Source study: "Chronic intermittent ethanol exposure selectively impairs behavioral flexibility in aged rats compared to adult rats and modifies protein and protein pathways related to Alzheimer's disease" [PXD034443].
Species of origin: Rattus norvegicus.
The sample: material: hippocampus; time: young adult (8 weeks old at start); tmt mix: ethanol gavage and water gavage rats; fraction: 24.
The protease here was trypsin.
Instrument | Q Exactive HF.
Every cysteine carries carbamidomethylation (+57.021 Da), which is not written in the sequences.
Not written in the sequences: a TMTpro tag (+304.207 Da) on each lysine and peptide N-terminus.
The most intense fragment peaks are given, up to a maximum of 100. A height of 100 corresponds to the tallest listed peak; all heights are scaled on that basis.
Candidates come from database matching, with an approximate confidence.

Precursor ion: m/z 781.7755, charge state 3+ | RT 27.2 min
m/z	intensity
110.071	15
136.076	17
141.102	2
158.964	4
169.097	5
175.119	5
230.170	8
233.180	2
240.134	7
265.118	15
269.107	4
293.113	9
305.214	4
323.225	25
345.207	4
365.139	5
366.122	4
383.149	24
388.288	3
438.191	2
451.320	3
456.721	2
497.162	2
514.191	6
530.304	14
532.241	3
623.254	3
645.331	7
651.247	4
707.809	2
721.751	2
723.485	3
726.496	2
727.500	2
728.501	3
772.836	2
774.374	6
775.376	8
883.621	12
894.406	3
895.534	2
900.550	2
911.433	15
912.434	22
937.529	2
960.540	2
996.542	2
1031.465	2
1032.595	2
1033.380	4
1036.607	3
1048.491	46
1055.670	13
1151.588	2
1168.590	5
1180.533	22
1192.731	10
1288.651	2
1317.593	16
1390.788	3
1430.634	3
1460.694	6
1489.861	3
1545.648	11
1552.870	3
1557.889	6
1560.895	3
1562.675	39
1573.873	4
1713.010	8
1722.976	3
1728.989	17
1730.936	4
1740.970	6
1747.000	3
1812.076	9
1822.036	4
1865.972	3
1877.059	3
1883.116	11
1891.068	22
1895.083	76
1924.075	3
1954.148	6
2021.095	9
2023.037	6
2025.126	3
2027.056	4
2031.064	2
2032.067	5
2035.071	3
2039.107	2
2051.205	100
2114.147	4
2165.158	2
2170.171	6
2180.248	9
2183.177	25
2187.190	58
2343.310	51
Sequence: YEPAAVSEHGDKK - strong
Elemental formula: C86[13C]21H170N20[15N]6O31; Precursor error: -0.2 ppm; Explained intensity: 17%; Bond coverage: 5 of 12; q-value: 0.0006; Protein match: Sodium/potassium-transporting ATPase subunit alpha-1 (Atp1a1, P06685); Protein positions: 10-22; Neutral mass: 2342.305 Da
Labelled peaks: 451.320 is y1 +K, 883.621 is y2 +K, 1055.670 is y4 +GD, 1192.731 is y5 +H, 1747.000 is y11, 1151.588 is b8, 1288.651 is b9 +H, 1460.694 is b11 +GD, 1390.788 is y7-H2O, 1489.861 is y8-H2O, 1560.895 is y9-H2O, 1728.989 is y11-H2O, 2343.310 is precursor, 110.071 is imm. H, 136.076 is imm. Y, 305.214 is intact tag